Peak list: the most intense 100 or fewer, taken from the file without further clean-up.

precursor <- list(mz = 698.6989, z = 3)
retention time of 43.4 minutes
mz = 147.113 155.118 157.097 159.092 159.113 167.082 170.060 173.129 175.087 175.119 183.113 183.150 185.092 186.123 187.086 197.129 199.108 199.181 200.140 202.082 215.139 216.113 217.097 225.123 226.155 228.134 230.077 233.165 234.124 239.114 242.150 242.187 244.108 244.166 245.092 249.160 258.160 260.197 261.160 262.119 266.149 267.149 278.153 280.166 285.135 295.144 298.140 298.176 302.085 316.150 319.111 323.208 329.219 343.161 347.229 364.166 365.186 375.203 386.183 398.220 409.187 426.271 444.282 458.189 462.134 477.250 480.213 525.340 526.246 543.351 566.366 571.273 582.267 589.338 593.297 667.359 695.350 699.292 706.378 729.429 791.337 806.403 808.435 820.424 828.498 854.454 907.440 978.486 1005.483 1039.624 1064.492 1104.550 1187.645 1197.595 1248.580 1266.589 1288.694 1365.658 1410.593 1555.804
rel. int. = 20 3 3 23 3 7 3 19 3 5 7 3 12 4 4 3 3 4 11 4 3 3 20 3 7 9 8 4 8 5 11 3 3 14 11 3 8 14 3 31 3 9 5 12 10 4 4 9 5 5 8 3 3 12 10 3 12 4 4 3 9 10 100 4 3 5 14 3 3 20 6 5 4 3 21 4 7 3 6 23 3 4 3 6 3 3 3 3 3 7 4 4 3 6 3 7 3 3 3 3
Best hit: FNFLFHTASSNVWVPSIK (confidence 99%)
Molecular formula: C101H144N24O25
Backbone bonds with an ion: 12 of 17
Protein: Plasmepsin III (PMIII, Q8IM15)
Location: 152-169
Species: Plasmodium falciparum
Measured neutral mass: 2093.075 Da
Stretches of unproven order: F1-N2, L4-H6, S9-N11
Peak annotations:
y1 147.11
internal PS-CO 157.10
W immonium 159.09
internal PS-H2O 167.08
internal PS 185.09
internal VP 197.13
internal SN 202.08
internal FL-CO 233.17
a2 234.12
internal HT 239.11
y2-H2O 242.19
b2-H2O 244.11
b2-NH3 245.09
y2 260.20
internal FL 261.16
b2 262.12
internal PSI-H2O 280.17
internal FH 285.14
internal PSI 298.18
y3-H2O 329.22
y3 347.23
internal NFL 375.20
internal FHT 386.18
internal LFH 398.22
b3 409.19
y4-H2O 426.27
y4 444.28
y5-H2O 525.34
y5 543.35
y6 729.43
b6 806.40
y7 828.50
b7 907.44
b8 978.49
y11 1187.65
b11-H2O 1248.58
b11 1266.59
y12 1288.69
b12 1365.66
y14-NH3 1555.80

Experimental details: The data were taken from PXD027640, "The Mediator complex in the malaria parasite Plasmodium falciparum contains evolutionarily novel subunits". Species sampled: Plasmodium falciparum 3D7. The study asks whether Plasmodium falciparum has a Mediator complex. It identifies interaction partners of the conserved Mediator subunit PfMed31 by co-immunoprecipitation of HA-tagged PfMed31 from parasites, followed by mass spectrometry. Only one pull-down run is deposited. Proteins were cut into peptides with trypsin. Acquired on Q Exactive.